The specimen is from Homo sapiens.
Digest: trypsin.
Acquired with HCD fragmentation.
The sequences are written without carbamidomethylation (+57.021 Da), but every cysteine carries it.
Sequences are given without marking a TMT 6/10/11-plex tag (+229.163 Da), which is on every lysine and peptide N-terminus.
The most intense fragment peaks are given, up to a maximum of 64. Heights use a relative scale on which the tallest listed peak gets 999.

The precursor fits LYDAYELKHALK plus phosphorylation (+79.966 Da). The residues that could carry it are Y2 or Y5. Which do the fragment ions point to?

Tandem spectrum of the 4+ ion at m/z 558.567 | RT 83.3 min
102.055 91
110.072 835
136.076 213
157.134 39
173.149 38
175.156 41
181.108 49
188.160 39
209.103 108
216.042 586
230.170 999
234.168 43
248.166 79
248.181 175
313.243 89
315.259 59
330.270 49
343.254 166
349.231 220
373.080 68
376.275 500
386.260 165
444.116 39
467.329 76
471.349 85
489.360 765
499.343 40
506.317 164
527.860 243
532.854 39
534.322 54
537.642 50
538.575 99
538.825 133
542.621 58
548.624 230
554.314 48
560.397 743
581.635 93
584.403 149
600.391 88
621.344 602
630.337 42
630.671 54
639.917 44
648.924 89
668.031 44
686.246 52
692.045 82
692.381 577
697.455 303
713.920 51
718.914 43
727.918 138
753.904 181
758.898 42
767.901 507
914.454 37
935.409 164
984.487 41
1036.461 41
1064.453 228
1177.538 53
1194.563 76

The site turns out to be Y5: LYDAY[Phospho]ELKHALK. The fragment evidence, b2 at 506.317, b3 at 621.344 and b4 at 692.381, agrees with Y5 but not with Y2.

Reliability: 99%
Marked peaks:
m/z 376.275: y1 +K
m/z 489.360: y2 +L
m/z 560.397: y3 +A
m/z 697.455: y4 +H
m/z 349.231: y4^2+
m/z 527.860: y5^2+ +K
m/z 584.403: y6^2+ +L
m/z 648.924: y7^2+ +E
m/z 537.642: y9^3+ +AY[Phospho]
m/z 630.337: y11^3+ +YD
m/z 343.254: b1 +L
m/z 506.317: b2 +Y
m/z 621.344: b3 +D
m/z 692.381: b4 +A
m/z 935.409: b5 +Y[Phospho]
m/z 1064.453: b6 +E
m/z 1177.538: b7 +L
m/z 767.901: b8^2+ +K
m/z 581.635: b10^3+ +HA
m/z 471.349: y2-H2O
m/z 639.917: y7-H2O^2+
m/z 758.898: b8-H2O^2+
m/z 315.259: a1
m/z 1036.461: a6
m/z 554.314: prec-NH3^4+
m/z 181.108: int HA-CO
m/z 209.103: int HA
m/z 373.080: int Y[Phospho]E
m/z 444.116: int AY[Phospho]E
m/z 600.391: int ELK
m/z 102.055: imm. E
m/z 110.072: imm. H
m/z 136.076: imm. Y
m/z 216.042: imm. Y(ph)
m/z 230.170: intact tag
m/z 630.671: y11^3+ isotope